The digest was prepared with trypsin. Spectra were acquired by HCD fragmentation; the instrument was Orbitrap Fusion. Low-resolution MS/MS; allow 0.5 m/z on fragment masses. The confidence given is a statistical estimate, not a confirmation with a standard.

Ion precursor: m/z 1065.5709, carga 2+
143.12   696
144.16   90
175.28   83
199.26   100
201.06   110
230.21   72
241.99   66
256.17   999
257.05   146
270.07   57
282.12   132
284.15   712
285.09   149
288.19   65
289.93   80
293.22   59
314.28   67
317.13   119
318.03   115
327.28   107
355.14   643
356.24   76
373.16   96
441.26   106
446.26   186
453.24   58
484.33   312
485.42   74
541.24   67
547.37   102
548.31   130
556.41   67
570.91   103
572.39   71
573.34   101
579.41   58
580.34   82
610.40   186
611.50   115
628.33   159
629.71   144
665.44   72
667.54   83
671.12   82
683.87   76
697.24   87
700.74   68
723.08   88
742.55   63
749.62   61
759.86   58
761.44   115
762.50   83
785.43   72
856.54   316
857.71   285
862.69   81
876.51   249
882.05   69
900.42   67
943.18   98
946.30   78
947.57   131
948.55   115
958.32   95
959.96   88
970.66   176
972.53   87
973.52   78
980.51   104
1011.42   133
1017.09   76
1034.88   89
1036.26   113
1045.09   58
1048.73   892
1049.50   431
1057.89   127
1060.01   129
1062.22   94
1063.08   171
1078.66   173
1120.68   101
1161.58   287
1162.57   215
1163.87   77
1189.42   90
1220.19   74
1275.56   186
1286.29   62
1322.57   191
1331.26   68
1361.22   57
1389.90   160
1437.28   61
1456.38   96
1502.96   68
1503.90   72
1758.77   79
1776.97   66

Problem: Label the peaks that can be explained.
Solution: 175.28 -> y1 +R, 317.13 -> y3 +AA, 446.26 -> y4 +E, 547.37 -> y5 +T, 761.44 -> y7 +TL, 876.51 -> y8 +D, 947.57 -> y9 +A, 1048.73 -> y10 +T, 1161.58 -> y11 +I, 1389.90 -> y13 +DL, 1502.96 -> y14 +L, 980.51 -> y19++, 284.15 -> b2 +(cam)-IL, 355.14 -> b3 +A, 484.33 -> b4 +E, 628.33 -> b6 +SG, 856.54 -> b8 +LD, 572.39 -> y11-H2O++, 1758.77 -> y17-NH3, 610.40 -> b6-H2O, 143.12 -> a1, 256.17 -> a2, 327.28 -> a3, 356.24 -> b3 iso1, 485.42 -> b4 iso1, 1162.57 -> y11 iso1, 1503.90 -> y14 iso1

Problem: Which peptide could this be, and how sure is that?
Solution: (cam)-ILAESGLDLITADTLTEAAR
P(correct): 0.90

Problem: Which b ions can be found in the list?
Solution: b2, b3, b4, b6 and b8.

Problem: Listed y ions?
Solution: y1, y3, y4, y5, y7, y8, y9, y10, y11, y13, y14 and y19.

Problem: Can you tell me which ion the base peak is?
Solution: m/z: 256.17 | Ion: a2 | Description: the first 2 residues (IL), charge 1+, minus CO

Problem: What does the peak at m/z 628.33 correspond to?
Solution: The annotation at m/z 628.33 is b6, which stands for the first 6 residues (ILAESG), charge 1+.